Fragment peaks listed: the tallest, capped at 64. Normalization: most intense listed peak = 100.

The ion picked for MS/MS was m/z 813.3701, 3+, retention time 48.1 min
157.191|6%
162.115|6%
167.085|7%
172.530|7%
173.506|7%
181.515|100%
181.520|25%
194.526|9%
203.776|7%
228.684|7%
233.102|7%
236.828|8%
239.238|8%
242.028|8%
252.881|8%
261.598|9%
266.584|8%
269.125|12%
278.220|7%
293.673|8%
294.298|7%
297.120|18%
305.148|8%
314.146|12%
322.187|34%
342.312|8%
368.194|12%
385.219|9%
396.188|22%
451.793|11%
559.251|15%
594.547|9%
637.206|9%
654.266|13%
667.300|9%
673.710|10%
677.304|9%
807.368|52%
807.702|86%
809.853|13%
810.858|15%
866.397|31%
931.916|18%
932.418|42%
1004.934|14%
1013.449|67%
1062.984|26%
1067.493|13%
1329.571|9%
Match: QGGAVYMLNGNHESLNVC[Carbamidomethyl]GDFR
Estimated probability: 90%
Chemical formula: C102H156N32O34S2
Error: -0.8 ppm
Explained intensity: 53%
Cleavages seen: 9 of 21
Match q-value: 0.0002
Source protein: Calcineurin-like phosphoesterase domain-containing protein (CHLRE_03g185200v5, A8IRJ2)
Organism: Chlamydomonas reinhardtii
Residues the ladder does not order: Q1-A4, N9-N11, H12-E13, S14-V17, C18-D20, F21-R22
Fragment ions: [(297.120, "b4-NH3+"), (314.146, "b4+"), (322.187, "y2+"), (396.188, "b5-NH3+"), (559.251, "b6-NH3+"), (654.266, "y5+"), (667.300, "y11++"), (677.304, "b13-H2O++"), (807.368, "p-H2O+++"), (807.702, "p-NH3+++"), (809.853, "y14++"), (866.397, "y15++"), (931.916, "y16++"), (1004.934, "y17-NH3++"), (1013.449, "y17++"), (1062.984, "y18++"), (1067.493, "y9+")]

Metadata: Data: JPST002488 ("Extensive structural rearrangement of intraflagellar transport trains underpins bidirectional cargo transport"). Sample species: Chlamydomonas reinhardtii. The sample: strain: CC-4422 (dhc1b-3, mt+); genotype: dhc1b-3 temperature-sensitive dynein-2 heavy chain mutant; material: cilia; treatment: 34 °C for 10 hours, in situ DSSO cross-linking; medium: Tris-acetate-phosphate (TAP); extract: DSSO cross-linked peptides, size exclusion chromatography fraction; fraction: SEC C4. Digestion was done with trypsin. Instrument for these spectra: Orbitrap Eclipse.